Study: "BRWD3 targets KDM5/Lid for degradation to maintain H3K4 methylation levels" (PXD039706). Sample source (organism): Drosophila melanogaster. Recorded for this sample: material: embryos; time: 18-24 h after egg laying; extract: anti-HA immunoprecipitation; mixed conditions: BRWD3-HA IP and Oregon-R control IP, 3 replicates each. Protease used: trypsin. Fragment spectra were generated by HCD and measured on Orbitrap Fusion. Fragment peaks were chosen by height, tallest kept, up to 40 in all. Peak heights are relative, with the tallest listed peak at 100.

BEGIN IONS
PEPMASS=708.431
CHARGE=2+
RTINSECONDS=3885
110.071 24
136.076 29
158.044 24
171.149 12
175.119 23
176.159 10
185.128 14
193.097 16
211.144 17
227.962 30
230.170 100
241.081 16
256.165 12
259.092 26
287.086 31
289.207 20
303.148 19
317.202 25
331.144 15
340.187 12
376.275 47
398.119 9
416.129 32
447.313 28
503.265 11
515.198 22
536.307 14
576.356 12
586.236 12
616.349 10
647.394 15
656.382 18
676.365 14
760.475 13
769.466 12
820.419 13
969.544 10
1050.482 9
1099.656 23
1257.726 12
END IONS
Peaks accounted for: 376.275 = y1 +K(tmt), 447.313 = y2 +A, 576.356 = y3 +E, 647.394 = y4 +A, 760.475 = y5 +L, 1099.656 = y8 +PLE, 317.202 = b1 +(tmt)-S, 656.382 = b4 +PLE, 769.466 = b5 +L, 969.544 = b7 +AE, 289.207 = a1, 340.187 = PLE internal, 230.170 = intact tag
Proposed peptides:
  (tmt)-SPLELAEAK(tmt), probability 0.99
PTMs: a TMT 6/10/11-plex tag on the N-terminus and a TMT 6/10/11-plex tag on K9; Theoretical neutral mass: 1414.8437 Da; Share of listed intensity explained: 41%; Bonds covered: 6 of 8; From protein: Ankyrin repeat domain-containing protein 54 (Dmel\CG10809, Q9VT59); Residues: 268-276; Observed mass: 1414.847 Da; Order taken from the database: P2-E4